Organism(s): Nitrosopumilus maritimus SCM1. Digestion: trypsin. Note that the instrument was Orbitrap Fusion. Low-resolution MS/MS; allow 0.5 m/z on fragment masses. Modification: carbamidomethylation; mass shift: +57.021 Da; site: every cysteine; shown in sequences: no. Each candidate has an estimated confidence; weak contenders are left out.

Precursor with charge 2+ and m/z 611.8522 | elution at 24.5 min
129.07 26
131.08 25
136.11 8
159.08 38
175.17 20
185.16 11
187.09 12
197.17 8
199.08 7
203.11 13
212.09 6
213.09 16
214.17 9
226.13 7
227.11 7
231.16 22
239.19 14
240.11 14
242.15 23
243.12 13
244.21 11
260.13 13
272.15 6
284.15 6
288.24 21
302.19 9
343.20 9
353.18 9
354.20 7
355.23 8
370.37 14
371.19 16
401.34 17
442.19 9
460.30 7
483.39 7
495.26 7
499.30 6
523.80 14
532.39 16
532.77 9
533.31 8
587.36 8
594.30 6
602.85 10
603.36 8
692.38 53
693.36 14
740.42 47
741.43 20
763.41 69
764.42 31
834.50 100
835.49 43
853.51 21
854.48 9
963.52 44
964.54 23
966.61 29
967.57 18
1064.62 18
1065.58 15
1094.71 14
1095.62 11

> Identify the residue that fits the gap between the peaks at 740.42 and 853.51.
For a gap of 113.09, the match is leucine or isoleucine (L/I), with residue mass 113.08.

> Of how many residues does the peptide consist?
It contains 10 residues.

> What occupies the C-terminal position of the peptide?
Arginine, i.e. R.

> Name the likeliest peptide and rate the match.
KQILPYTFGR
Confidence in the match: 0.99

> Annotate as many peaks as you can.
136.11 imm. Y
175.17 y1
239.19 b2-18
240.11 b2-17
353.18 b3-17
370.37 b3
483.39 b4
602.85 p-18^2+
740.42 y6
741.43 y6 isotope
853.51 y7
854.48 y7 isotope
966.61 y8
967.57 y8 isotope
1094.71 y9
1095.62 y9 isotope